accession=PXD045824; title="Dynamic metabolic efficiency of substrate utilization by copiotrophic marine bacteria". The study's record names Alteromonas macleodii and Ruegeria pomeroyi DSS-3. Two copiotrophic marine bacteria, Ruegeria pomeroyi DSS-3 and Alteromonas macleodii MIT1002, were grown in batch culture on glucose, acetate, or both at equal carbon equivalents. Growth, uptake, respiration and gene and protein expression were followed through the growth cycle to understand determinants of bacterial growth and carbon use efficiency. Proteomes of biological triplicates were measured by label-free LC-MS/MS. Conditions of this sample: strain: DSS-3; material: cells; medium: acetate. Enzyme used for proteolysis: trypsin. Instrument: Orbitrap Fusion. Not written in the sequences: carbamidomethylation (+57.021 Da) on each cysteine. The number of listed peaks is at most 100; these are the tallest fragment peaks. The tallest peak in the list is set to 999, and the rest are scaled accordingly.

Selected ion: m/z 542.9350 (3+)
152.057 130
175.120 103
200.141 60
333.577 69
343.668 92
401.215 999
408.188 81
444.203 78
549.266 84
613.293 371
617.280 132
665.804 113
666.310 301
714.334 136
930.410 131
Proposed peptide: KAPPPEQHEPDPER
P(correct): 90%
Theoretical neutral mass: 1625.7798 Da
Error: +2.1 ppm
Matched intensity: 72%
Backbone bonds with an ion: 6 of 13
Protein's organism: Ruegeria pomeroyi
Precursor neutral mass: 1625.783 Da
What each peak is: y1+ (175.120), b2+ (200.141), y3+ (401.215), y11+++ (444.203), PPPEQ internal (549.266), y5+ (613.293), y10++ (617.280), y11++ (665.804), y12++ (714.334)